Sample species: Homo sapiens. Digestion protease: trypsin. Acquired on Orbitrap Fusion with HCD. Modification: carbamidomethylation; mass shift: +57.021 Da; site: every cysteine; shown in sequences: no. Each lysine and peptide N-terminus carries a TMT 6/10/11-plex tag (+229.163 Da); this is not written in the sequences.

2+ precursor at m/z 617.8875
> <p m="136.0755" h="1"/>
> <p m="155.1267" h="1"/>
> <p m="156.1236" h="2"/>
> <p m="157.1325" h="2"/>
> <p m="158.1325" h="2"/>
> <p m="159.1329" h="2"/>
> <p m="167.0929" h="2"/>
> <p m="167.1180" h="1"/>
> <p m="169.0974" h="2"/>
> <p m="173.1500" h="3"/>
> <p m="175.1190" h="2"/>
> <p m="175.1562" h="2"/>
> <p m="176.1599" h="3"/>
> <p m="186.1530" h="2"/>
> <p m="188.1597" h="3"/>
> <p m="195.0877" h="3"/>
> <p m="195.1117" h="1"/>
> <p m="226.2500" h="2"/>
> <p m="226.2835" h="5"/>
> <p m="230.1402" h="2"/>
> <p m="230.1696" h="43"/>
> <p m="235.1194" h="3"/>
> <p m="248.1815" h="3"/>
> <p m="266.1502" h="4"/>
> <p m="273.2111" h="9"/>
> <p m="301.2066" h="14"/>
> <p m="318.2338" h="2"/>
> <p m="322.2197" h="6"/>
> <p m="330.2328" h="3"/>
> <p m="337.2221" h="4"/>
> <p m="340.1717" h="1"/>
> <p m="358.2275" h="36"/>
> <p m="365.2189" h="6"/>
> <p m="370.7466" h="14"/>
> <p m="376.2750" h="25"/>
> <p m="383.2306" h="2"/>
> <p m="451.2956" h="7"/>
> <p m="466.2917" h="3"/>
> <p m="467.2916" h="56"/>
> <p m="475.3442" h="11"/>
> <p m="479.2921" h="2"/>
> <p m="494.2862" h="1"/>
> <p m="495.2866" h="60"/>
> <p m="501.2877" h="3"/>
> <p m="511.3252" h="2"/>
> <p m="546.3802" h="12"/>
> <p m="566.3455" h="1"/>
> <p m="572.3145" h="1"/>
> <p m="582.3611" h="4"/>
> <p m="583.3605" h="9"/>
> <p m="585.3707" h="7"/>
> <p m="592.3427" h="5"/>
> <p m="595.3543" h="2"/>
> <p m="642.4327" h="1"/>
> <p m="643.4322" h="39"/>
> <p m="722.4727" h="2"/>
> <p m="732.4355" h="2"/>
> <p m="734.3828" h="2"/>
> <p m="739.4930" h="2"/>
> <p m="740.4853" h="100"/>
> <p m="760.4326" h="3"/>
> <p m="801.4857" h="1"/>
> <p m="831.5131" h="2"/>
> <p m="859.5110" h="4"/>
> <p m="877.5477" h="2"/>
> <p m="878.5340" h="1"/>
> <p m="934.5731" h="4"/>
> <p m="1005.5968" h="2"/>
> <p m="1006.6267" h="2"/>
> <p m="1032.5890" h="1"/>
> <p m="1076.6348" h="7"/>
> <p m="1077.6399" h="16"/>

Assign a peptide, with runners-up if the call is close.
AGHPPAVK
Estimated confidence: confident, 99%

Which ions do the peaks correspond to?
376.2750 [y1], 475.3442 [y2], 546.3802 [y3], 643.4322 [y4], 322.2197 [y4 2+], 740.4853 [y5], 370.7466 [y5 2+], 877.5477 [y6], 934.5731 [y7], 301.2066 [b1], 358.2275 [b2], 495.2866 [b3], 592.3427 [b4], 760.4326 [b6], 273.2111 [a1], 330.2328 [a2], 467.2916 [a3], 732.4355 [a6], 167.0929 [int. GH-CO], 167.1180 [int. PP-CO], 169.0974 [int. PA], 195.0877 [int. GH], 195.1117 [int. PP], 235.1194 [int. HP], 266.1502 [int. PPA], 365.2189 [int. PPAV], 230.1696 [intact tag]

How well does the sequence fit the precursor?
theoretical_mz=617.8872; error=+0.4 ppm.

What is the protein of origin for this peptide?
Death-associated protein 1 (DAP, P51397), residues 13 to 20.

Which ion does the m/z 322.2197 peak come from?
m/z 322.2197 is identified as y4 2+, representing the last 4 residues (PAVK), charge 2+.